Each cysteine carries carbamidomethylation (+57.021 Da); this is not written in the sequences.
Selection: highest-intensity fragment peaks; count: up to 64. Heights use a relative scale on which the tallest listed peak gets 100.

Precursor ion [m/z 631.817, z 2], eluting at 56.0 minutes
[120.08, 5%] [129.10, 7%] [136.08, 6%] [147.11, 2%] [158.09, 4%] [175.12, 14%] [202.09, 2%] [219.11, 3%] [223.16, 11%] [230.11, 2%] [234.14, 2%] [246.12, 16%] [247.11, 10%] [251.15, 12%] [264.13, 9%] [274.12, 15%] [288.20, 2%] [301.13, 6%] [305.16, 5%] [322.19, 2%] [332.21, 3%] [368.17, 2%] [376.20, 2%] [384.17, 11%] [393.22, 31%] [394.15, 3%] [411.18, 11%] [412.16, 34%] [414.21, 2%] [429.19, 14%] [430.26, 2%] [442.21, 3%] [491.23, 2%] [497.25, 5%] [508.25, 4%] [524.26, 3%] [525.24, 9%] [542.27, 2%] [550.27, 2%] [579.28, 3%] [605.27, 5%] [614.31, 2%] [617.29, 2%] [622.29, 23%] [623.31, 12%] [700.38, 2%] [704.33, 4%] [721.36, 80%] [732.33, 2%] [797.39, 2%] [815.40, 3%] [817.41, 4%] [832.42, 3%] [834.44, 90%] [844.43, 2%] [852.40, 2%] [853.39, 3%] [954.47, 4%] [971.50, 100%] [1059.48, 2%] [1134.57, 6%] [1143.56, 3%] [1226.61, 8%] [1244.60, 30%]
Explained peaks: immonium F (120.08) | immonium Y (136.08) | y1-NH3 (158.09) | y1 (175.12) | int(AF) (219.11) | int(HL-CO) (223.16) | int(HL) (251.15) | a2 (264.13) | b2-H2O (274.12) | y2-NH3 (305.16) | y2 (322.19) | y3-NH3 (376.20) | y3 (393.22) | b3-H2O (411.18) | b3-NH3 (412.16) | int(YHL) (414.21) | b3 (429.19) | y4 (508.25) | b4-H2O (524.26) | b4-NH3 (525.24) | b4 (542.27) | y5 (622.29) | parent-NH3(2+) (623.31) | y6-NH3 (704.33) | y6 (721.36) | y7-NH3 (817.41) | y7 (834.44) | b7-H2O (852.40) | b7-NH3 (853.39) | y8-NH3 (954.47) | y8 (971.50) | y9 (1134.57)
Best hit: QYHLVNDAFR 99%
Monoisotopic mass: 1261.6204 Da
Bonds covered: 9 of 9
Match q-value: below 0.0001
Observed mass: 1261.619 Da
Order taken from the database: none

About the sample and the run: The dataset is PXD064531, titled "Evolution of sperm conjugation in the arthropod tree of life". Sample conditions: organism: Cuerna striata; material: spermatostyles (pooled from several males); extract: SDS-PAGE gel slice, in-gel tryptic digest; fraction: gel slice 3. Enzyme: trypsin. Instrument: Orbitrap Fusion Lumos.